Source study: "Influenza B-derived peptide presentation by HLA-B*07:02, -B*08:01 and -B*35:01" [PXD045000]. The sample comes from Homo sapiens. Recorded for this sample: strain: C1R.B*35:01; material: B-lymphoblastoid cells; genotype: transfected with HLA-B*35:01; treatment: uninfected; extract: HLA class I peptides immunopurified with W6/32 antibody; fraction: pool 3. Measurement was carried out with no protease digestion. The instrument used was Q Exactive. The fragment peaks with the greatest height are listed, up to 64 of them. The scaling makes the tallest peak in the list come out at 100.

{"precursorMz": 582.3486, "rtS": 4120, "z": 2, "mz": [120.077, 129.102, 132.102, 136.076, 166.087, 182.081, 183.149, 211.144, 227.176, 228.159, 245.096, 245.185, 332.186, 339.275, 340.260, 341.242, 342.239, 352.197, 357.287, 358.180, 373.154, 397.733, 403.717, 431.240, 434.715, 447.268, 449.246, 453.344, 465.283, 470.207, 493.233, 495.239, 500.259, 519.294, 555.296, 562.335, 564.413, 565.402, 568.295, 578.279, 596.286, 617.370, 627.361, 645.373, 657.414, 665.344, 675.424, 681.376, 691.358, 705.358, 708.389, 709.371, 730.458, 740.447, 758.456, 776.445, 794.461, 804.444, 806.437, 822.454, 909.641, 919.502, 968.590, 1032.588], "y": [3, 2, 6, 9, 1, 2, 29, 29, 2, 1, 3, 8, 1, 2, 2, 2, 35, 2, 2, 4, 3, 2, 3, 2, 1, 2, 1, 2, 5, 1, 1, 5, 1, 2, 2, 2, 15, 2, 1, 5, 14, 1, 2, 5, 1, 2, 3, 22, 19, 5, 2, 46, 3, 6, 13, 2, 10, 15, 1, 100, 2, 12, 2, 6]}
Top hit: M[+15.9949]PLHTIIPLL
Probability: 99%
Other candidates: -
Modifications: oxidation on M1 | Calculated mass: 1162.6784 Da | Error: +3.6 ppm | Bonds covered: 8 of 9 | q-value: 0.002 | Measured neutral mass: 1162.683 Da
Peak assignments: 132.102 is y1 | 183.149 is int(PL-CO) | 211.144 is int(PL) | 227.176 is y2-H2O | 245.096 is b2 | 245.185 is y2 | 342.239 is y3 | 352.197 is int(LHT) | 358.180 is b3 | 431.240 is b4-CH4SO | 465.283 is int(LHTI) | 495.239 is b4 | 562.335 is int(PLHTI) | 568.295 is a5 | 578.279 is b5-H2O | 596.286 is b5 | 645.373 is b6-CH4SO | 681.376 is a6 | 691.358 is b6-H2O | 709.371 is b6 | 758.456 is b7-CH4SO | 794.461 is a7 | 804.444 is b7-H2O | 822.454 is b7 | 919.502 is b8 | 968.590 is b9-CH4SO | 1032.588 is b9